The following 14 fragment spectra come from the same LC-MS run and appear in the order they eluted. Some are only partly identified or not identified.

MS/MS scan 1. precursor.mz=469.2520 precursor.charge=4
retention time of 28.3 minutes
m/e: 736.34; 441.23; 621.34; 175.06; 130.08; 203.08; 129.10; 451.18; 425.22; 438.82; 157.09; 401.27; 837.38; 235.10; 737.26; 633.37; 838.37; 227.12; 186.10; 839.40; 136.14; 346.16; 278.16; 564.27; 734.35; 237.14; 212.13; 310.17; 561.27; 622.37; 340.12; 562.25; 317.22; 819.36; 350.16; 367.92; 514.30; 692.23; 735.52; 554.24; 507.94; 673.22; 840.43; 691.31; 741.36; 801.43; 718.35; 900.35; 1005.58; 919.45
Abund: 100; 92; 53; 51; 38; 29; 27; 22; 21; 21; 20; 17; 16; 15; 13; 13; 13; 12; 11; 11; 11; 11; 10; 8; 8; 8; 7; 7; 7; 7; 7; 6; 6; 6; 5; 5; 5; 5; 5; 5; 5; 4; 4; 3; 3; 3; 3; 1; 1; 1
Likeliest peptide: KT[Phospho]LPITPSSKHSLTQR - 0.95
Identified fragments:
| m/z | ion |
|---|---|
| 736.34 | b13++ |
| 621.34 | y11++ |
| 175.06 | y1+ |
| 203.08 | y3++ or b3-H2O++ |
| 451.18 | b8-NH3++ or b8-H2O++ |
| 157.09 | y1-H2O+ |
| 633.37 | b5+ |
| 346.16 | b10-H3PO4+++ |
| 734.35 | b6+ |
| 310.17 | b2+ |
| 317.22 | b5++ |
| 735.52 | b6+ isotope |
| 741.36 | y6+ |
| 801.43 | b15-H3PO4++ |
| 1005.58 | b9+ |

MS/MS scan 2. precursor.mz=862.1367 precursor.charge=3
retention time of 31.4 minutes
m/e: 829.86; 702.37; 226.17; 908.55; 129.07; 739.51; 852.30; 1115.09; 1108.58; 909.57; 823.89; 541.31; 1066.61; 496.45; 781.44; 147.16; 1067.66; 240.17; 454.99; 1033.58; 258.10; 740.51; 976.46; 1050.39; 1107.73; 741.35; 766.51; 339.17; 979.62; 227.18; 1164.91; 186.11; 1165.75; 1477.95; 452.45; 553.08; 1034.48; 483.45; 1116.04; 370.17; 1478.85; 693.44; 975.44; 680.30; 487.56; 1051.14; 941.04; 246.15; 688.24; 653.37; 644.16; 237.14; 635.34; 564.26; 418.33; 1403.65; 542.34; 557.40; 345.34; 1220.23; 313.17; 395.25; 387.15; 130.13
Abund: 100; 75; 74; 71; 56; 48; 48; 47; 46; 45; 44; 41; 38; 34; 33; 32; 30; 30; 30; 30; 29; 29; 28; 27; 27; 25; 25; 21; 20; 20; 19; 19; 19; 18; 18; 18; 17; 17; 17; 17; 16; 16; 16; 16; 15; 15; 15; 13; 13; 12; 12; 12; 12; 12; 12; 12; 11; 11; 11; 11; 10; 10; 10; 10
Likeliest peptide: SGPKPFTS[Phospho]PKPTNVSAPAAKPVVVK - 0.65; or SGPKPFT[Phospho]SPKPTNVSAPAAKPVVVK - 0.20; or S[Phospho]GPKPFTSPKPTNVSAPAAKPVVVK - 0.10
Identified fragments for the leading candidate:
| m/z | ion |
|---|---|
| 829.86 | precursor-H3PO4+++ |
| 908.55 | y9+ |
| 129.07 | y1-H2O+ |
| 739.51 | y15++ |
| 852.30 | y17++ |
| 1108.58 | y21++ |
| 909.57 | y9+ isotope |
| 541.31 | y5+ |
| 1066.61 | y11+ |
| 147.16 | y1+ |
| 1067.66 | y11+ isotope |
| 740.51 | y7+ |
| 979.62 | y10+ |
| 1477.95 | y15+ |
| 370.17 | b4+ |
| 1478.85 | y15+ isotope |
| 246.15 | y2+ |
| 653.37 | b12++ |
| 542.34 | y5+ isotope |
| 345.34 | y3+ |

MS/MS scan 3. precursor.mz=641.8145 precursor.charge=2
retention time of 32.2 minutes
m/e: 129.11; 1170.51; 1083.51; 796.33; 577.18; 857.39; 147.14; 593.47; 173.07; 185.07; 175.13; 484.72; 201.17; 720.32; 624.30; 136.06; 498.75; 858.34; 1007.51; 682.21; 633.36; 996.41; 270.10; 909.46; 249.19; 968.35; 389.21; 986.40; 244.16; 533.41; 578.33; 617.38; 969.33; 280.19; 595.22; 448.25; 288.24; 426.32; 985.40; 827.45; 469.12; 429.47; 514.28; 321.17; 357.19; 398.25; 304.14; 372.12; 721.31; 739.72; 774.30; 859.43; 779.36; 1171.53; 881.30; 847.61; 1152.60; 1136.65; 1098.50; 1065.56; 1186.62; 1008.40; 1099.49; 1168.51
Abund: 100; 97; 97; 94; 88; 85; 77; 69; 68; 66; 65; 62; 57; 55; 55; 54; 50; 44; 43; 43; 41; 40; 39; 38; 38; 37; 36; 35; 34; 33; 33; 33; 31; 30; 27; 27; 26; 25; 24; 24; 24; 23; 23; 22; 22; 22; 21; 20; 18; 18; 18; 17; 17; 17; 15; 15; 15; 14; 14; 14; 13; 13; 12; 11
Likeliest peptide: PSIQHCLDNGAK - 0.99
Identified fragments:
| m/z | ion |
|---|---|
| 129.11 | y1-H2O+ |
| 857.39 | y8+ |
| 147.14 | y1+ |
| 593.47 | y11++ |
| 185.07 | b2+ |
| 720.32 | y7+ |
| 858.34 | y8+ isotope |
| 270.10 | a3+ |
| 389.21 | y4+ |
| 533.41 | b10++ |
| 617.38 | y6+ |
| 280.19 | b3-H2O+ |
| 426.32 | b4+ |
| 985.40 | y9+ |
| 429.47 | y8++ |
| 398.25 | a4+ |
| 372.12 | y4-NH3+ |
| 721.31 | y7+ isotope |
| 779.36 | b7+ |
| 1136.65 | b11+ |
| 1098.50 | y10+ |
| 1065.56 | b10+ |
| 1099.49 | y10+ isotope |
| 1168.51 | y11-NH3+ |

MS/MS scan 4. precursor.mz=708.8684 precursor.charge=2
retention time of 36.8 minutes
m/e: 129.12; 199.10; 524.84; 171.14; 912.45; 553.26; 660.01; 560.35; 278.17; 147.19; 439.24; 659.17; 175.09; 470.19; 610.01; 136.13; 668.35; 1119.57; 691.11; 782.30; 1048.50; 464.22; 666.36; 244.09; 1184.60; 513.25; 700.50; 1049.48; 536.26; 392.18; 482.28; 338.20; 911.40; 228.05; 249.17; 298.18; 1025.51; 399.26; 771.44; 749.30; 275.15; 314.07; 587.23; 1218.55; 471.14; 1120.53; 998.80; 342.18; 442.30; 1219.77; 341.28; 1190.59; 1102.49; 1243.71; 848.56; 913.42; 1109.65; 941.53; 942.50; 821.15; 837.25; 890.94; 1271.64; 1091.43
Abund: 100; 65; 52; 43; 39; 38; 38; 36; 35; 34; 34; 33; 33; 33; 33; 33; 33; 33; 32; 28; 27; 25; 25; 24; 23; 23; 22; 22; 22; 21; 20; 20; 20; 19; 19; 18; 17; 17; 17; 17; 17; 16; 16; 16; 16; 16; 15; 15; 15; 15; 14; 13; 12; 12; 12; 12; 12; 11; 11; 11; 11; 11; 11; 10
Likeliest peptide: VVVAHENYLNMK - 0.99
Identified fragments:
| m/z | ion |
|---|---|
| 129.12 | y1-H2O+ |
| 199.10 | b2+ |
| 524.84 | y8++ |
| 171.14 | a2+ |
| 912.45 | b8+ |
| 560.35 | y9++ |
| 278.17 | y2+ |
| 147.19 | y1+ |
| 610.01 | y10++ |
| 136.13 | Imm-Y |
| 668.35 | y5+ |
| 1119.57 | y9+ |
| 782.30 | y6+ |
| 1048.50 | y8+ |
| 513.25 | b9++ |
| 1049.48 | y8+ isotope |
| 392.18 | y3+ |
| 911.40 | y7+ |
| 298.18 | b3+ |
| 1025.51 | b9+ |
| 749.30 | b7+ |
| 1218.55 | y10+ |
| 1120.53 | y9+ isotope |
| 341.28 | a4+ |
| 1102.49 | y9-NH3+ |
| 913.42 | b8+ isotope |

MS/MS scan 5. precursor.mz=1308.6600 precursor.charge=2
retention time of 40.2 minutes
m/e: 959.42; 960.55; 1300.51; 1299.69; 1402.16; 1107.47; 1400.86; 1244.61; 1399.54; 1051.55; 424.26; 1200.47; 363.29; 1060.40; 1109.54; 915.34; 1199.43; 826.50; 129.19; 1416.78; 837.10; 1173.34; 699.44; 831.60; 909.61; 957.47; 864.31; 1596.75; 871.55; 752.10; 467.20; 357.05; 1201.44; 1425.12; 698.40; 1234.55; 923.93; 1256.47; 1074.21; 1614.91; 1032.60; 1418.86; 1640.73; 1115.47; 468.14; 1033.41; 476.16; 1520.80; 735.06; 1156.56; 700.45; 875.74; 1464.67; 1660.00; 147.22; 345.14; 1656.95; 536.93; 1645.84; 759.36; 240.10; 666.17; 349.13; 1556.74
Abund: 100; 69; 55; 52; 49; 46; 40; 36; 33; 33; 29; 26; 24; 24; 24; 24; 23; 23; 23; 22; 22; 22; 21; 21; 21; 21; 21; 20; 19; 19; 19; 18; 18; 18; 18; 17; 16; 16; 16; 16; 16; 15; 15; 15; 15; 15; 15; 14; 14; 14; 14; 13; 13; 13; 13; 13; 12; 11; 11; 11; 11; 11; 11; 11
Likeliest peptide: KQVQTLESSNTPELTPEEQLSEK picked at isotope +1 - 0.85
Identified fragments:
| m/z | ion |
|---|---|
| 959.42 | y8+ |
| 960.55 | y8+ isotope |
| 1399.54 | y12+ |
| 363.29 | y3+ |
| 1060.40 | y9+ |
| 1199.43 | b11-NH3+ |
| 1173.34 | y10+ |
| 1596.75 | y14-H2O+ |
| 467.20 | b4-NH3+ |
| 698.40 | b6+ |
| 1614.91 | y14+ |
| 1115.47 | b10+ |
| 476.16 | y4+ |
| 1156.56 | y10-NH3+ |
| 147.22 | y1+ |
| 345.14 | y3-H2O+ |
| 1656.95 | b15+ |
| 240.10 | b2-NH3+ |

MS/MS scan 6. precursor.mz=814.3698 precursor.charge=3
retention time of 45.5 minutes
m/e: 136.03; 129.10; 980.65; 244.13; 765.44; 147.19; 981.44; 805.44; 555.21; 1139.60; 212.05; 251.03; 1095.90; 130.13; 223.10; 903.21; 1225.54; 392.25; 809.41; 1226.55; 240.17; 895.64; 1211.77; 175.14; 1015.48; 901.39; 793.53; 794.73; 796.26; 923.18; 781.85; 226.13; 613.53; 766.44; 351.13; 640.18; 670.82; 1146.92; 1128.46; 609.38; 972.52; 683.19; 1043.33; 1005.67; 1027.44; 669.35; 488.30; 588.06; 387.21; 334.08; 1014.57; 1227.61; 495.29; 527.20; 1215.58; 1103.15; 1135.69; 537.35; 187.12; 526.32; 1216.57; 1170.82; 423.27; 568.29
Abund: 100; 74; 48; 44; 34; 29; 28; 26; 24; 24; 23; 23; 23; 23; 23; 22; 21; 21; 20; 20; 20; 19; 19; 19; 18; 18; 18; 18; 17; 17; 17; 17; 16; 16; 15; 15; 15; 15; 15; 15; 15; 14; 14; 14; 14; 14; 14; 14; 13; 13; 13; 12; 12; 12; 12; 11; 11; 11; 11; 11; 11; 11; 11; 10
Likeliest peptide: YSTEPGHPQFAPNINSYDACTK picked at isotope +1 - 0.99
Identified fragments:
| m/z | ion |
|---|---|
| 136.03 | Imm-Y |
| 129.10 | y1-H2O+ |
| 980.65 | y18++ |
| 147.19 | y1+ |
| 251.03 | b2+ |
| 1095.90 | y20++ |
| 223.10 | a2+ |
| 1225.54 | y11+ |
| 1226.55 | y11+ isotope |
| 901.39 | y8+ |
| 613.53 | y11++ |
| 351.13 | y3+ |
| 1128.46 | y10+ |
| 683.19 | y6-NH3+ |
| 334.08 | b3-H2O+ or y3-NH3+ |
| 1014.57 | y9+ |
| 1215.58 | b11+ |
| 537.35 | y5+ |
| 1216.57 | b11+ isotope |

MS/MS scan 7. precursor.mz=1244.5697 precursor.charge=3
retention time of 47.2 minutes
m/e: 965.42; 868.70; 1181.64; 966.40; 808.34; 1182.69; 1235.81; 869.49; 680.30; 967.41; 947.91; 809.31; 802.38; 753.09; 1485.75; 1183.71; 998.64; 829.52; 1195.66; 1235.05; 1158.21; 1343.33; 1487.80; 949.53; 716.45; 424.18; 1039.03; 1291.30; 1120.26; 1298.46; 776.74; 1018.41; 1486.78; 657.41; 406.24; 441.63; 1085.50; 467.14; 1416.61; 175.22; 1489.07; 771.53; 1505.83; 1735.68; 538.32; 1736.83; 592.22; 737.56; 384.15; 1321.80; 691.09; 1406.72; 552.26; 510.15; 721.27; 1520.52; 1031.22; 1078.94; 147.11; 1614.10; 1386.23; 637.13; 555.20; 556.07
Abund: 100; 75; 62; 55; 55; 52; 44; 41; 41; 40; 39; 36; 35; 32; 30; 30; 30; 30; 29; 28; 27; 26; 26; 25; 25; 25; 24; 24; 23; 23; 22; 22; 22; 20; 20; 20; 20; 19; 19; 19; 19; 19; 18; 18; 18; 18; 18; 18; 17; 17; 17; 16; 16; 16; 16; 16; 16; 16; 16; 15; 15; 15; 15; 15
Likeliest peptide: HDSYGNQYPTQGTAAGSPYPSQQNPLYQQQNYK picked at isotope +1 - 0.80
Identified fragments:
| m/z | ion |
|---|---|
| 965.42 | b8+ |
| 868.70 | b17++ or y14++ |
| 1181.64 | y9+ |
| 966.40 | b8+ isotope |
| 808.34 | y6+ |
| 1182.69 | y9+ isotope |
| 680.30 | y5+ |
| 809.31 | y6+ isotope |
| 802.38 | b7+ |
| 998.64 | y16++ or b19++ |
| 424.18 | y3+ |
| 406.24 | y3-H2O+ |
| 1735.68 | b17+ |
| 1736.83 | b17+ isotope |
| 1406.72 | y11-NH3+ |
| 552.26 | y4+ |
| 147.11 | y1+ |

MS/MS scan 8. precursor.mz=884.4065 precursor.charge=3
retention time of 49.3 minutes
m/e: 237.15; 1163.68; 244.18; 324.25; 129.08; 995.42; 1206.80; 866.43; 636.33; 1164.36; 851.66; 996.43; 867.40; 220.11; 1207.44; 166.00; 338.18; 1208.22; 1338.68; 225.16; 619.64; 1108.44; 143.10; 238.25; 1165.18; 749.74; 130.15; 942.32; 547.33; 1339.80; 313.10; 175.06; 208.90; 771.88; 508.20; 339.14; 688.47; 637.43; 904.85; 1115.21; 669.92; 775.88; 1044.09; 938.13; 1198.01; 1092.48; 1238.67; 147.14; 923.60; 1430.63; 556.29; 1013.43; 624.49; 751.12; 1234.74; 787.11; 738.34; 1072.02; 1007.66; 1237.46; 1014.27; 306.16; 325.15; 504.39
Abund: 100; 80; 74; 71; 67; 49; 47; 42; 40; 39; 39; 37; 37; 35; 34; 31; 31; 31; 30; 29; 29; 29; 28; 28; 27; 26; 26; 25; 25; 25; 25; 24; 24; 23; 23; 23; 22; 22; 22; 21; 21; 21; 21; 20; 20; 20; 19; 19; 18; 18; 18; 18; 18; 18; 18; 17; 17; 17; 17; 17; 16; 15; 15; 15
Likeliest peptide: VHSPSGALEECCVTEIDEDKYAVR picked at isotope +1 - 0.98
Identified fragments:
| m/z | ion |
|---|---|
| 237.15 | b2+ |
| 324.25 | b3+ |
| 995.42 | y8+ |
| 636.33 | y5+ or b7+ |
| 1164.36 | y21++ |
| 996.43 | y8+ isotope |
| 1207.44 | y22++ |
| 1338.68 | y11+ |
| 1108.44 | y9+ |
| 547.33 | b6-H2O+ |
| 1339.80 | y11+ isotope |
| 175.06 | y1+ |
| 771.88 | b15++ |
| 508.20 | y4+ or b5+ |
| 669.92 | y11++ |
| 1092.48 | b11-H2O+ |
| 1238.67 | b23++ |
| 1072.02 | y19++ or b20++ |
| 1237.46 | y10+ |
| 306.16 | b3-H2O+ |
| 504.39 | b10++ |

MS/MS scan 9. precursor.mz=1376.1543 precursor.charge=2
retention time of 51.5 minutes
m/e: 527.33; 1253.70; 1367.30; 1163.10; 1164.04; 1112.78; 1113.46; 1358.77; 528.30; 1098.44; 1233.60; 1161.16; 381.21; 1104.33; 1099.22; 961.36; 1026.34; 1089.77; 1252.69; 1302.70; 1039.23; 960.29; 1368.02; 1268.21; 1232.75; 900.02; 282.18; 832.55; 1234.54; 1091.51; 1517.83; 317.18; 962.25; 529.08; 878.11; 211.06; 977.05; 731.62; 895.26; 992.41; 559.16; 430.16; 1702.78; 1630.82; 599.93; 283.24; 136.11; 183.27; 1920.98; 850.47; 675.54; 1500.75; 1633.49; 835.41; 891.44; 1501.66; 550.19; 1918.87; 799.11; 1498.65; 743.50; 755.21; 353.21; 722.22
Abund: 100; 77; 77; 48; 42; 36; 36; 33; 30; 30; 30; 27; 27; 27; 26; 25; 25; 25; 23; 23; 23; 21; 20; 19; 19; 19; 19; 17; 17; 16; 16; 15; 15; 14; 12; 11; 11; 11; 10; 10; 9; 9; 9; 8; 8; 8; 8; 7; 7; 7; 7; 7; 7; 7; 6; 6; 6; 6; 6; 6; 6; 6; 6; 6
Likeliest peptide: YFDGSGGNNHALQHYQETGFPLAVK picked at isotope +1 - 0.99
Identified fragments:
| m/z | ion |
|---|---|
| 527.33 | y5+ |
| 1163.10 | y22++ |
| 1112.78 | b20++ |
| 528.30 | y5+ isotope |
| 1233.60 | b12+ |
| 1161.16 | b21++ |
| 961.36 | y9+ |
| 1089.77 | y10+ |
| 1252.69 | y11+ |
| 1302.70 | b24++ |
| 1039.23 | b19++ |
| 832.55 | y8+ |
| 1234.54 | b12+ isotope |
| 1091.51 | y20++ |
| 1517.83 | y13+ |
| 317.18 | y3+ |
| 962.25 | y9+ isotope |
| 977.05 | y17++ |
| 731.62 | y7+ |
| 895.26 | b9-NH3+ |
| 430.16 | y4+ |
| 1630.82 | y14+ |
| 1500.75 | y13-NH3+ |
| 1501.66 | y13-NH3+ isotope |
| 1918.87 | b17+ |
| 1498.65 | b14+ |

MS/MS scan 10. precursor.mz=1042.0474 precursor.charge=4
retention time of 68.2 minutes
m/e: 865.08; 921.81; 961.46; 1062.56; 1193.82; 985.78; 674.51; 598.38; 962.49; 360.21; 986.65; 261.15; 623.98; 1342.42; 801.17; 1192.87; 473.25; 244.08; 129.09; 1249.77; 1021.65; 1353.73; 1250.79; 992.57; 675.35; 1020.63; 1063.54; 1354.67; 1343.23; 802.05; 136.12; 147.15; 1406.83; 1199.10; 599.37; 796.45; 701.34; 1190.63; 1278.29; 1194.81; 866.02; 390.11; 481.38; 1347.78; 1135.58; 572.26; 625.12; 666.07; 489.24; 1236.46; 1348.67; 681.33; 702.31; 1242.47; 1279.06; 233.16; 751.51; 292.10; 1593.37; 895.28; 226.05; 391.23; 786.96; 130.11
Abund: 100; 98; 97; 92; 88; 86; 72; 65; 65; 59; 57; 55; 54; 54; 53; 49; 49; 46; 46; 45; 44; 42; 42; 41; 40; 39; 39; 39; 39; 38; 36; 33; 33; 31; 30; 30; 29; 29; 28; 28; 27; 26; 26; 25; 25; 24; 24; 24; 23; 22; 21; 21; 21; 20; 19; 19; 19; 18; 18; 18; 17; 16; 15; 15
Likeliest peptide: RVVKDPAMVHLTPGVQIQAGGDDLGQQYQTPYEVIVNK picked at isotope +1 - 0.98
Identified fragments:
| m/z | ion |
|---|---|
| 865.08 | b16++ |
| 921.81 | b17++ |
| 961.46 | y8+ |
| 1062.56 | y9+ |
| 985.78 | b18++ |
| 674.51 | b12++ |
| 598.38 | b5+ |
| 962.49 | y8+ isotope |
| 360.21 | y3+ |
| 261.15 | y2+ |
| 623.98 | b11++ |
| 1342.42 | b26++ |
| 801.17 | b15++ |
| 473.25 | y4+ |
| 129.09 | a1+ or y1-H2O+ |
| 1249.77 | b24++ |
| 1353.73 | y11+ |
| 1063.54 | y9+ isotope |
| 1354.67 | y11+ isotope |
| 136.12 | Imm-Y |
| 147.15 | y1+ |
| 599.37 | b5+ isotope |
| 701.34 | y6+ |
| 1190.63 | y10+ |
| 1278.29 | b25++ |
| 481.38 | y8++ |
| 1347.78 | b12+ |
| 1135.58 | b22++ |
| 572.26 | y5+ |
| 1348.67 | b12+ isotope |
| 681.33 | b19+++ |
| 751.51 | b14++ |
| 1593.37 | b30-H2O++ |
| 895.28 | b26+++ |

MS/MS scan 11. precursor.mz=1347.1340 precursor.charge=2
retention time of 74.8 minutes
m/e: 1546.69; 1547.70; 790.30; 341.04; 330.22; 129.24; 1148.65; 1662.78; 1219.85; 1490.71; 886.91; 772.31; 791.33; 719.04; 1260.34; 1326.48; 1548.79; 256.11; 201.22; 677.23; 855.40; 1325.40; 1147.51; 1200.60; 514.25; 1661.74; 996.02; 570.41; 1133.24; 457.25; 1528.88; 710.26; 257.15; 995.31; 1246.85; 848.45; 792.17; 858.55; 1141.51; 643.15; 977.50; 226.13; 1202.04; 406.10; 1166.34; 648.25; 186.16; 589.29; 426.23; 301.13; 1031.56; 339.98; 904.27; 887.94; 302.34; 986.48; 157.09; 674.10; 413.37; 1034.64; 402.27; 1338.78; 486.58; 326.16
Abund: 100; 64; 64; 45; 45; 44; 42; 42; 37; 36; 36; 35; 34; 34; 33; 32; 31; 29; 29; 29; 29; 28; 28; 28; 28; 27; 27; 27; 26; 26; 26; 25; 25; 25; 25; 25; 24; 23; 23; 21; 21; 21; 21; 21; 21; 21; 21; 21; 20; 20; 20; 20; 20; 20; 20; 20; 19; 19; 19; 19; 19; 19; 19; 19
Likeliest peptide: ALAEEFEIQDGPDENGEMFLRPGK picked at isotope +1 - 0.98
Identified fragments:
| m/z | ion |
|---|---|
| 1546.69 | y14+ |
| 1547.70 | y14+ isotope |
| 790.30 | b7+ |
| 1148.65 | y10+ |
| 772.31 | b7-H2O+ |
| 791.33 | b7+ isotope |
| 256.11 | b3+ |
| 514.25 | b5+ |
| 1661.74 | y15+ |
| 570.41 | y5+ |
| 457.25 | y4+ |
| 848.45 | y7+ |
| 643.15 | b6-H2O+ |
| 977.50 | y8+ |
| 186.16 | y2-H2O+ |
| 301.13 | y3+ |
| 1031.56 | b9+ |
| 157.09 | a2+ |
| 1034.64 | y9+ |

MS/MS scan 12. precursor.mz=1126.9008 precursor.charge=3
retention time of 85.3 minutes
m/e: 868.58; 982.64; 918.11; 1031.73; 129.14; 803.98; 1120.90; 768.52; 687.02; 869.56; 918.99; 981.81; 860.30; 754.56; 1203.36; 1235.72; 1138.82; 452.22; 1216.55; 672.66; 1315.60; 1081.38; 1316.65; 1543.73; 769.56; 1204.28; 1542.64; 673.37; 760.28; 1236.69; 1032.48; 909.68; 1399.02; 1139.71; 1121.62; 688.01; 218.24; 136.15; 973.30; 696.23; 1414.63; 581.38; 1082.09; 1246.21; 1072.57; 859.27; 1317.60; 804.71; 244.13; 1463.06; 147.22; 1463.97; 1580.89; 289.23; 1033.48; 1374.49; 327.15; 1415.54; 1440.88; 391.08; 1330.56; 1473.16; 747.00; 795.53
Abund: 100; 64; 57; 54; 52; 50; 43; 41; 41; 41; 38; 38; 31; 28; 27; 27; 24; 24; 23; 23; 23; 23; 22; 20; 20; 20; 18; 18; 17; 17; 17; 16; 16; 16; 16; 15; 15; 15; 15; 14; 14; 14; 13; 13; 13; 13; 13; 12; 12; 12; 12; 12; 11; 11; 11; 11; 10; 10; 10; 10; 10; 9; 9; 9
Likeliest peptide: RGLPQLGTLGAGNHYAEVQVVDEIYDEYAAK picked at isotope +2 - 0.98
Identified fragments:
| m/z | ion |
|---|---|
| 868.58 | b17++ |
| 918.11 | b18++ |
| 1031.73 | b20++ |
| 129.14 | a1+ or y1-H2O+ |
| 803.98 | b16++ |
| 768.52 | b15++ |
| 687.02 | b14++ |
| 981.81 | b19++ |
| 1203.36 | b23++ |
| 1235.72 | b13+ |
| 1138.82 | b22++ |
| 452.22 | y4+ |
| 1216.55 | y10+ |
| 1315.60 | y11+ |
| 1081.38 | b21++ |
| 1316.65 | y11+ isotope |
| 1543.73 | y13+ isotope |
| 1542.64 | y13+ |
| 1236.69 | b13+ isotope |
| 1399.02 | b26++ |
| 1121.62 | b12+ |
| 218.24 | y2+ |
| 136.15 | Imm-Y |
| 696.23 | y6+ |
| 1414.63 | y12+ |
| 581.38 | y5+ |
| 859.27 | y7+ |
| 1463.06 | b27++ |
| 147.22 | y1+ |
| 289.23 | y3+ |
| 327.15 | b3+ |
| 1415.54 | y12+ isotope |

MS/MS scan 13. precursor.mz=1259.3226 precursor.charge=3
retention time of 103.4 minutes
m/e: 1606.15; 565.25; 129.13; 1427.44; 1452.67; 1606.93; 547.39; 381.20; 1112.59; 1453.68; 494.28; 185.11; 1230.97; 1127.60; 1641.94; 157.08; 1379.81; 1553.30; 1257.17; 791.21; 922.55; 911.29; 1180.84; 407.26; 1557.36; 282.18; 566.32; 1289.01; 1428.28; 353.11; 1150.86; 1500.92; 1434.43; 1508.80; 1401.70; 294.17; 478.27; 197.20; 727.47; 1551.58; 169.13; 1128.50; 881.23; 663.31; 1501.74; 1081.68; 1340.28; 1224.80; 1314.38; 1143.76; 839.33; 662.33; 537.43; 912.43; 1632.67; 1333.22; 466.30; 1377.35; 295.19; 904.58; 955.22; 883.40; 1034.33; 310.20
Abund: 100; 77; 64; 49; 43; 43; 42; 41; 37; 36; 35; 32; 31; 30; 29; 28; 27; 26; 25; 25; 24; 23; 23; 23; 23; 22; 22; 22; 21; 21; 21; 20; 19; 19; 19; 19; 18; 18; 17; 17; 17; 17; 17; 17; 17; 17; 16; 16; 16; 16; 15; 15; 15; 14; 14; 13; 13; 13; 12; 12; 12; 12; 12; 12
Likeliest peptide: SPPVLAPLFPEVEVPKEHWAVPLDSNSPVADFYK picked at isotope +1 - 0.75; or SPPVLAPLFPEVEVPKEHWAVPLDSN[Deamidated]SPVADFYK - 0.15
Identified fragments for the leading candidate:
| m/z | ion |
|---|---|
| 1606.15 | y28++ |
| 565.25 | b6+ |
| 129.13 | y1-H2O+ |
| 1427.44 | y25++ |
| 1452.67 | y13+ |
| 547.39 | b6-H2O+ |
| 381.20 | b4+ |
| 1112.59 | b20++ |
| 1453.68 | y13+ isotope |
| 494.28 | b5+ |
| 185.11 | b2+ |
| 1127.60 | y10+ |
| 157.08 | a2+ |
| 922.55 | b9+ |
| 1557.36 | y27++ |
| 282.18 | b3+ |
| 566.32 | b6+ isotope |
| 1150.86 | y20++ |
| 1500.92 | y26++ |
| 1128.50 | y10+ isotope |
| 1314.38 | y23++ |
| 839.33 | y7+ |
| 662.33 | b7+ |
| 466.30 | a5+ |
| 904.58 | b9-H2O+ |
| 310.20 | y2+ |

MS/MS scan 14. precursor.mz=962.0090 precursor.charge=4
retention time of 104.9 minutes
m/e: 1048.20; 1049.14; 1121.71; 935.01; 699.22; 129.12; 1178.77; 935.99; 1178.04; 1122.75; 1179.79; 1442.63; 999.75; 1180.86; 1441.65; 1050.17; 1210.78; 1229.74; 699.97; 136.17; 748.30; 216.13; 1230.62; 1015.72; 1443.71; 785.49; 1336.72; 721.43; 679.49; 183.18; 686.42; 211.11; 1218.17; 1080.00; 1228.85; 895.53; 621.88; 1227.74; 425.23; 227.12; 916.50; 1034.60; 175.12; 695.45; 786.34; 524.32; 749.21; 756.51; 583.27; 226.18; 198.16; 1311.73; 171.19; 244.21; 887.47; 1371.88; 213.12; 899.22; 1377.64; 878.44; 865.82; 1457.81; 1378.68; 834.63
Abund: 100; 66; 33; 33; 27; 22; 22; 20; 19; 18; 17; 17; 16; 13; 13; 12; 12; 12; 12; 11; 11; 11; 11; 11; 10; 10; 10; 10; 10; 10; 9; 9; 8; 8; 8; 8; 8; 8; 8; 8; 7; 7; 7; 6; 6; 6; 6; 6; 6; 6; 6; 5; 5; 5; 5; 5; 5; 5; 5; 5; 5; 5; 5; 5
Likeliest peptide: NTVSGFNVLLKDTVLFPEGGGQPDDRGFIGEVPVLR picked at isotope +2 - 0.85
Identified fragments:
| m/z | ion |
|---|---|
| 1048.20 | y20++ |
| 1121.71 | y21++ |
| 935.01 | y18++ |
| 699.22 | y20+++ |
| 1178.04 | y22++ |
| 999.75 | y19++ |
| 748.30 | y21+++ |
| 216.13 | b2+ |
| 785.49 | y14++ |
| 679.49 | y12++ |
| 1080.00 | y30+++ |
| 621.88 | y11++ |
| 1227.74 | y23++ |
| 175.12 | y1+ |
| 583.27 | y5+ |
| 198.16 | b2-H2O+ |

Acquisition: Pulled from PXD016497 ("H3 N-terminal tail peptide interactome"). Organism of origin: Xenopus laevis. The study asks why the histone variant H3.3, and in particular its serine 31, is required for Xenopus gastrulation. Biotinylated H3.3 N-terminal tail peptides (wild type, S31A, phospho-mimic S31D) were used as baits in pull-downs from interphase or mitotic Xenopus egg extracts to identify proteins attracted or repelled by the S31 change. The proteins were cleaved with trypsin. Which instrument and fragmentation? Orbitrap Fusion and HCD. Fragments were measured at unit resolution, so match them within 0.5 m/z.